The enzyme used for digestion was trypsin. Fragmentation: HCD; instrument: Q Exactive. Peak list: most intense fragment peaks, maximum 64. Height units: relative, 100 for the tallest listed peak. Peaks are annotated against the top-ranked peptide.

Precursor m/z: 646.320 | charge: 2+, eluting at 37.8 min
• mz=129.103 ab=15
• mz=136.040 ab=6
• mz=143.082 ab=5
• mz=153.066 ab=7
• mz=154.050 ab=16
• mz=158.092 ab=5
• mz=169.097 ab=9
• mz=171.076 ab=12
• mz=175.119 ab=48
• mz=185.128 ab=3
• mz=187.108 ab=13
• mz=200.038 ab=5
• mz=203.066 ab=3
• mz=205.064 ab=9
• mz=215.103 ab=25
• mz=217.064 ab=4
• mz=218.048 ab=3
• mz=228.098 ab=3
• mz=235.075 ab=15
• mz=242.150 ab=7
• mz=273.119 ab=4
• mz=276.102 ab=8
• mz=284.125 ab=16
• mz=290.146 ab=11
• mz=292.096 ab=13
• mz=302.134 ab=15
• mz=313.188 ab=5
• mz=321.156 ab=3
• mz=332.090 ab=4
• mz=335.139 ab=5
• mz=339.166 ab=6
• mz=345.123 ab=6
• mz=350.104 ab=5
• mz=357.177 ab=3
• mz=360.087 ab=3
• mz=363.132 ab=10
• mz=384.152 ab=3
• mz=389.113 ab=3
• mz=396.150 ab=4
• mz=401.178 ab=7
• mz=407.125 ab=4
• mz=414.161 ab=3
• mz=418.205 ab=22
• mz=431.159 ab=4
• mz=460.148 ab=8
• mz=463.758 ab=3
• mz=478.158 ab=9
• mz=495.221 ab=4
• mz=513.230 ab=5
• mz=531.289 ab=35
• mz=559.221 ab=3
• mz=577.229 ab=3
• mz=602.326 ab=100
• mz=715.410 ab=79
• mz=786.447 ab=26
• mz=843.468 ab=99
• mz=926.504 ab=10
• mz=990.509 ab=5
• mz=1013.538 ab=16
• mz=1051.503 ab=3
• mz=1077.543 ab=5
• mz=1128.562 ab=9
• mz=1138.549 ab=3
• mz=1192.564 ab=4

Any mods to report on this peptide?
Yes, the peptide carries oxidation on M4.

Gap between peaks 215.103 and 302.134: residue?
A residue mass of 87.032, that of serine (S), matches the observed gap of 87.031.

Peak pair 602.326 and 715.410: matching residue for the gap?
The observed gap, 113.084, agrees with the residue mass of leucine or isoleucine (L/I), 113.084.

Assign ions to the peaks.
m/z 175.12: y1+ +R
m/z 290.15: y2+ +D
m/z 418.21: y3+ +Q
m/z 531.29: y4+ +L
m/z 602.33: y5+ +A
m/z 715.41: y6+ +I
m/z 786.45: y7+ +A
m/z 843.47: y8+ +G
m/z 990.51: y9+ +M[Oxidation]
m/z 1077.54: y10+ +S
m/z 1192.56: y11+ +D
m/z 215.10: b2+ +VD
m/z 302.13: b3+ +S
m/z 577.23: b6+ +M[Oxidation]GA
m/z 158.09: y1-NH3+
m/z 273.12: y2-NH3+
m/z 401.18: y3-NH3+
m/z 926.50: y9-CH4SO+
m/z 1013.54: y10-CH4SO+
m/z 1128.56: y11-CH4SO+
m/z 284.13: b3-H2O+
m/z 431.16: b4-H2O+
m/z 513.23: b6-CH4SO+
m/z 559.22: b6-H2O+
m/z 187.11: a2+
m/z 185.13: int(AI)
m/z 203.07: int(DS)
m/z 205.06: int(M[Oxidation]G)
m/z 217.06: int(SM[Oxidation]-H2O)
m/z 235.08: int(SM[Oxidation])
m/z 242.15: int(LQ)
m/z 276.10: int(M[Oxidation]GA)
m/z 292.10: int(SM[Oxidation]G)
m/z 313.19: int(ALQ)
m/z 332.09: int(DSM[Oxidation]-H2O)
m/z 350.10: int(DSM[Oxidation])
m/z 357.18: int(LQD)
m/z 363.13: int(SM[Oxidation]GA)
m/z 407.13: int(DSM[Oxidation]G)

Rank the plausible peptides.
1) VDSM[Oxidation]GAIALQDR: 0.99

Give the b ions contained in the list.
b2, b3 and b6.